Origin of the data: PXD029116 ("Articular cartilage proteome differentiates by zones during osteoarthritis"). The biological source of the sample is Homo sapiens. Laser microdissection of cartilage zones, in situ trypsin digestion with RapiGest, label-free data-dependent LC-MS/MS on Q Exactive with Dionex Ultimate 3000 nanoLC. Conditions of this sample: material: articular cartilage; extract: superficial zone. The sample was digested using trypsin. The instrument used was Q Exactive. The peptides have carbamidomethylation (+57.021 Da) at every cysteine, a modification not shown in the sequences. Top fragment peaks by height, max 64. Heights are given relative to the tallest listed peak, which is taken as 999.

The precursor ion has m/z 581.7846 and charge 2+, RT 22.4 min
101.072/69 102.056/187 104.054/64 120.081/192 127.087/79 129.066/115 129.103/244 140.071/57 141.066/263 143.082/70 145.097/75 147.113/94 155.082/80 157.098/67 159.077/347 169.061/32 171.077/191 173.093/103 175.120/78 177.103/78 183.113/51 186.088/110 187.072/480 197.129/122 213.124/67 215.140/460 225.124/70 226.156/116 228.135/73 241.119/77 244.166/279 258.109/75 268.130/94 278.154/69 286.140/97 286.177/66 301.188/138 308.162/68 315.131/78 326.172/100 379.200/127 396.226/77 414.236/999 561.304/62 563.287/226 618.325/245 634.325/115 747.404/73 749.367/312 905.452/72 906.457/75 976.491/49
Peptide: GQ[Deamidated]AGVMGFP[Oxidation]GPK
Assignment confidence: 99%
Elemental formula: C51H79N13O16S
Error: +5.0 ppm
Share of listed intensity explained: 64%
Cleavages seen: 10 of 11
Protein: Collagen alpha-1(I) chain (COL1A1, P02452)
Location: 575-586
Protein's organism: Homo sapiens
Order not shown by the fragments: G1-Q2
Fragment ions: 101.072 -> int AG-CO, 104.054 -> immonium M, 120.081 -> immonium F, 127.087 -> int GP-CO, 129.066 -> int AG, 129.103 -> y(1)-H2O+, 143.082 -> int P[Oxidation]G-CO, 147.113 -> y(1)+, 155.082 -> int GP, 157.098 -> int GV, 159.077 -> a(2)+, 169.061 -> b(2)-H2O+, 171.077 -> int P[Oxidation]G, 187.072 -> b(2)+, 226.156 -> y(2)-H2O+, 228.135 -> int AGV, 244.166 -> y(2)+, 258.109 -> b(3)+, 268.130 -> int P[Oxidation]GP, 301.188 -> y(3)+, 315.131 -> b(4)+, 396.226 -> y(4)-H2O+, 414.236 -> y(4)+, 561.304 -> y(5)+, 618.325 -> y(6)+, 749.367 -> y(7)+, 905.452 -> y(9)+, 906.457 -> y(9)+ isotope, 976.491 -> y(10)+